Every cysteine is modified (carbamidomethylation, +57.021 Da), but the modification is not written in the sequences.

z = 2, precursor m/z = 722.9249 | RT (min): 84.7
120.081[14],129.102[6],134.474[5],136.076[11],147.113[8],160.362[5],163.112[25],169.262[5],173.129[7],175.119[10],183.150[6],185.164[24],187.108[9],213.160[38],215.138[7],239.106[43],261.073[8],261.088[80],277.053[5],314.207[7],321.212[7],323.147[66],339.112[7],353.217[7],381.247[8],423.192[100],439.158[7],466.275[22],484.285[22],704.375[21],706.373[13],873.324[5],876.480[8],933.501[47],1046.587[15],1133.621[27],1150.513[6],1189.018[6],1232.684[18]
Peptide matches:
1. LVVSLGGLTESTIR, secure, 99%
Calculated mass: 1443.8297 Da | Error: +3.8 ppm | Matched intensity: 28% | Bonds covered: 7 of 13 | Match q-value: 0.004 | Species: Homo sapiens | Neutral mass: 1443.835 Da
Fragment ions:
120.081[14] "none",129.102[6] "none",134.474[5] "none",136.076[11] "none",147.113[8] "none",160.362[5] "none",163.112[25] "none",169.262[5] "none",173.129[7] "none",175.119[10] "y1",183.150[6] "none",185.164[24] "a2",187.108[9] "none",213.160[38] "b2",215.138[7] "none",239.106[43] "none",261.073[8] "none",261.088[80] "none",277.053[5] "none",314.207[7] "none",321.212[7] "none",323.147[66] "none",339.112[7] "none",353.217[7] "none",381.247[8] "b4-H2O",423.192[100] "none",439.158[7] "none",466.275[22] "none",484.285[22] "none",704.375[21] "none",706.373[13] "y6",873.324[5] "none",876.480[8] "y8",933.501[47] "y9",1046.587[15] "y10",1133.621[27] "y11",1150.513[6] "none",1189.018[6] "none",1232.684[18] "y12"

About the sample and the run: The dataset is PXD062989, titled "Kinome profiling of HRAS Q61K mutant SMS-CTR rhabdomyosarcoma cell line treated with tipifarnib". Taxonomy: Homo sapiens. The protein sample was treated with trypsin for digestion. Which instrument and fragmentation? Q Exactive HF and HCD.